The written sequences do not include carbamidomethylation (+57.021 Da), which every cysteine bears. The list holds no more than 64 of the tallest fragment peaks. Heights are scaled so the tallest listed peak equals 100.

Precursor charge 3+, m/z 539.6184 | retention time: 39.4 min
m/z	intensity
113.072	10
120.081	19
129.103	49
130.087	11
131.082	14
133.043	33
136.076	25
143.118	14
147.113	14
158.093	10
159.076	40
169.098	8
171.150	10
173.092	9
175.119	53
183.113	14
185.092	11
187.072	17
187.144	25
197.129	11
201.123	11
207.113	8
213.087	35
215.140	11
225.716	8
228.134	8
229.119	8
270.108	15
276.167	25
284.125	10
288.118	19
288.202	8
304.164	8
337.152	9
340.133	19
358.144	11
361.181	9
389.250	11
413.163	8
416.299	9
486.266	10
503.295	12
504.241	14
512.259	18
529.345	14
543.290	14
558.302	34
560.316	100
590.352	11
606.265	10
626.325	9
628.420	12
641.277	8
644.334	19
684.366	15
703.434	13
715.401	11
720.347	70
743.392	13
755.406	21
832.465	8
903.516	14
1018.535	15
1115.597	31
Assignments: 147.113: y1 | 590.352: y5 | 703.434: y6 | 903.516: y8 | 1018.535: y9 | 1115.597: y10 | 558.302: y10 2+ | 159.076: b2 | 288.118: b3 | 129.103: y1-H2O | 130.087: y1-NH3 | 270.108: b3-H2O | 131.082: a2 | 284.125: int(PDA) | 641.277: int(PDAELD)
Likeliest peptide: TGETLPDAELDSLKK, secure, 99%
Chemical formula: C69H117N17O27; Intensity explained: 26%; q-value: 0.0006; Precursor neutral mass: 1615.833 Da; Residues the ladder does not order: T1-G2, T4-L5, A8-E9, D11-K14

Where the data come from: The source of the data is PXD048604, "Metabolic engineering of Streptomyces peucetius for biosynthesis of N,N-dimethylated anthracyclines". The origin of the sample is Streptomyces peucetius subsp. caesius. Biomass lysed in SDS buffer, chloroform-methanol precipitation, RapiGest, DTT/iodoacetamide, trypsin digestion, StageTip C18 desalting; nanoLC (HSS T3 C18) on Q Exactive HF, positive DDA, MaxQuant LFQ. The peptides result from digestion with trypsin. How were the spectra acquired? On Q Exactive HF, using HCD.